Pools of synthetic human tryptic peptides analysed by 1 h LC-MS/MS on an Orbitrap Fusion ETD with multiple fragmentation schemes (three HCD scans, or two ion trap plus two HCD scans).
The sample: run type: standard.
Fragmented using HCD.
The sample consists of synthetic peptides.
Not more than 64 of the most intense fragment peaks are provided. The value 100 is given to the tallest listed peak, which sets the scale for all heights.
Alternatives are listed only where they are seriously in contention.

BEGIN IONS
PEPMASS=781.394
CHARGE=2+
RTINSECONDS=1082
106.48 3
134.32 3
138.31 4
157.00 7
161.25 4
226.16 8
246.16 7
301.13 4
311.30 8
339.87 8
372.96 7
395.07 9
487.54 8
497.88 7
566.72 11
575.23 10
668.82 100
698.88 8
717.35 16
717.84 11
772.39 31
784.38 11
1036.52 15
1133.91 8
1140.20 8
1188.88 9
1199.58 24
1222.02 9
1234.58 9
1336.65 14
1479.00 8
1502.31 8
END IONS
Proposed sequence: KPHYC[+57.0215]STLRPTTT (fairly high, 90%)
Molecular formula: C67H108N20O21S
Calculated monoisotopic mass: 1560.7719 Da
Explained intensity: 53%
Observed mass: 1560.773 Da
Order not fixed by the main ion series: C5-T13
What each peak is: b2 at 226.16, int. HY at 301.13, y11(2+) at 668.82, y12(2+) at 717.35, p-18(2+) at 772.39, y9 at 1036.52, y10 at 1199.58, y11 at 1336.65